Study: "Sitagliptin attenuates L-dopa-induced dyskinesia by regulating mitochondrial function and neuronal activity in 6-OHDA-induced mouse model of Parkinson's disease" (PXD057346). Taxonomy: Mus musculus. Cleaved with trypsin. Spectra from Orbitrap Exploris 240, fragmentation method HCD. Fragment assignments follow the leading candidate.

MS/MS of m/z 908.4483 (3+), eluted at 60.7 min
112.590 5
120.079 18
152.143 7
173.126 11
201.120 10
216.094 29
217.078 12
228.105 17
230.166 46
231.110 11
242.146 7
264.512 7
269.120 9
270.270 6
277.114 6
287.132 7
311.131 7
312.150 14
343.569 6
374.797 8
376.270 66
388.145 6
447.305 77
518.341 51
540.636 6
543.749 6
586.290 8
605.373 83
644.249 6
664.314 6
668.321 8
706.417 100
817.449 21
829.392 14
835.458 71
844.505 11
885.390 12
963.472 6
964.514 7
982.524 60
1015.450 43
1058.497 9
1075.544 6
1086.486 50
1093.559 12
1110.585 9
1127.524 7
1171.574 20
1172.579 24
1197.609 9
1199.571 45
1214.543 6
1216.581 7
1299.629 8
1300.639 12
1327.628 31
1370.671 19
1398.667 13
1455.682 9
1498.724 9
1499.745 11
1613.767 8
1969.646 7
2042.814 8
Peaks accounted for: y1 +K[TMT6plex] 376.270; y2 +A 447.305; y3 +A 518.341; y4 +S 605.373; y5 +T 706.417; y6 +E 835.458; y7 +F 982.524; y8 +Q 1110.585; y9 +S 1197.609; b2 +LS 201.120; b7 829.392; b9 +AD 1015.450; b10 +A 1086.486; b10^2 543.749; b11 +L 1199.571; b12 +Q 1327.628; b12^2 664.314; b13 +A 1398.667; b14 +G 1455.682; y6-H2O 817.449; y7-H2O 964.514; y8-NH3 1093.559; b3-H2O 312.150; a2 173.126; a10 1058.497; a11 1171.574; a12 1299.629; a13 1370.671; int(SQ) 216.094; int(SE) 217.078; int(LQ) 242.146; int(ASQ-H2O) 269.120; int(FE) 277.114; int(ASQ) 287.132; immonium F 120.079; whole tag 230.166; a11 isotope 1172.579; a12 isotope 1300.639
Shortlist:
1) LSELDDRADALQAGASQFETSAAK[TMT6plex] (confidence 0.99)
Modifications: a TMT 6/10/11-plex tag on K24 | Formula: C112[13C]4H188N31[15N]O43